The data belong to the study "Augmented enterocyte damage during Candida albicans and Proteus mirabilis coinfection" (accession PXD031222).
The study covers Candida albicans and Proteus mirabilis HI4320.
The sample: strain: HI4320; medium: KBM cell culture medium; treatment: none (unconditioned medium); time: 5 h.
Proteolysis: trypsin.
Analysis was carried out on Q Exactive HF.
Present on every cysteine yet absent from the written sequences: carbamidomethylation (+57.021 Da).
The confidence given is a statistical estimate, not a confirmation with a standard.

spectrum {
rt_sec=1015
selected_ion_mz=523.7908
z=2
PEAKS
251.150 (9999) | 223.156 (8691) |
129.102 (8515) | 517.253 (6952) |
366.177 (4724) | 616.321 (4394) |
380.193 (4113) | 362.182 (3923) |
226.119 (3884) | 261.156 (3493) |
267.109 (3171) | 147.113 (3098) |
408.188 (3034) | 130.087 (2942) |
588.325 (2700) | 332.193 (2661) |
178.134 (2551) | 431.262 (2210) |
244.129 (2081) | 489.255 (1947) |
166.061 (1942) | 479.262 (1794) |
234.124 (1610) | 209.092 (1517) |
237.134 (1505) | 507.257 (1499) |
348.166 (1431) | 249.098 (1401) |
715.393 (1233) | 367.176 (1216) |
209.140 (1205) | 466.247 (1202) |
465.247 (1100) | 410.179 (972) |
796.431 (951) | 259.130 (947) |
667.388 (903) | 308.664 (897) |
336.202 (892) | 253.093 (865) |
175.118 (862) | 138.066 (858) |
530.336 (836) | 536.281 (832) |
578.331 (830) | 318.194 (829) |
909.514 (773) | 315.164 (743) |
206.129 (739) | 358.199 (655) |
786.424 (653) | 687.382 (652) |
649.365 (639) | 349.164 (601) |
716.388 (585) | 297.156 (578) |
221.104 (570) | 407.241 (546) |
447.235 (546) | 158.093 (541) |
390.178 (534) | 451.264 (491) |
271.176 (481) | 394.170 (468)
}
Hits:
- HLEHVVANK 99%
Modifications: none
Chemical formula: C46H75N15O13
Precursor error: +0.2 ppm
From protein: UPF0325 protein PMI2289 (PMI2289, B4F2D7)
Position in protein: 106-114
Labelled peaks: 129.102 -> y1-H2O+; 130.087 -> y1-NH3+; 147.113 -> y1+; 209.140 -> internal HV-CO; 223.156 -> a2+; 237.134 -> internal HV; 244.129 -> y2-NH3+; 249.098 -> internal EH-H2O; 251.150 -> b2+; 259.130 -> b4++; 261.156 -> y2+; 267.109 -> internal EH; 308.664 -> b5++; 315.164 -> y3-NH3+; 332.193 -> y3+; 336.202 -> internal HVV; 348.166 -> internal EHV-H2O; 358.199 -> b6++; 362.182 -> b3-H2O+; 366.177 -> internal EHV; 380.193 -> b3+; 407.241 -> internal HVVA; 431.262 -> y4+; 465.247 -> internal EHVV; 479.262 -> internal LEHV; 489.255 -> a4+; 517.253 -> b4+; 530.336 -> y5+; 588.325 -> a5+; 616.321 -> b5+; 667.388 -> y6+; 715.393 -> b6+; 786.424 -> b7+; 796.431 -> y7+; 909.514 -> y8+